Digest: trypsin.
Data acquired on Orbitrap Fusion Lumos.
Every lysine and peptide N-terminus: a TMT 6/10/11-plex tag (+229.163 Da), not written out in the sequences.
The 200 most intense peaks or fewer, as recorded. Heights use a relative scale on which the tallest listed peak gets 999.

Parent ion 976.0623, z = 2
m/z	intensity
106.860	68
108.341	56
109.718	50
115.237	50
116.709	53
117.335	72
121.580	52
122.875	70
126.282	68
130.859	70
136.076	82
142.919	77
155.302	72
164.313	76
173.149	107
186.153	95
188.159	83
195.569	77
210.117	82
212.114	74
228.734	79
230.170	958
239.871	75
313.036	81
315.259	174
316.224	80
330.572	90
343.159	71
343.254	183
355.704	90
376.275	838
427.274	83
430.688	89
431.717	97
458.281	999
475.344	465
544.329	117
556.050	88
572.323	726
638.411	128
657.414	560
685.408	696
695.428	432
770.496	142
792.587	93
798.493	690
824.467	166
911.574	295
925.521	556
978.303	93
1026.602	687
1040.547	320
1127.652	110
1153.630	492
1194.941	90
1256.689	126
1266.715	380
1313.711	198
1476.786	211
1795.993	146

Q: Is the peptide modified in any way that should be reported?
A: Nope.

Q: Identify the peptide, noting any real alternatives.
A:
1) LDNLLLDTEGYVK (99%)

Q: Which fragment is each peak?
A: 136.076 is imm. Y, 230.170 is whole tag, 315.259 is a_1, 343.159 is internal-DNL, 343.254 is b_1, 376.275 is y_1, 458.281 is b_2, 475.344 is y_2, 544.329 is a_3, 572.323 is b_3, 638.411 is y_3, 657.414 is a_4, 685.408 is b_4, 695.428 is y_4, 770.496 is a_5, 798.493 is b_5, 824.467 is y_5, 911.574 is b_6, 925.521 is y_6, 1026.602 is b_7, 1040.547 is y_7, 1127.652 is b_8, 1153.630 is y_8, 1256.689 is b_9, 1266.715 is y_9, 1313.711 is b_10, 1476.786 is b_11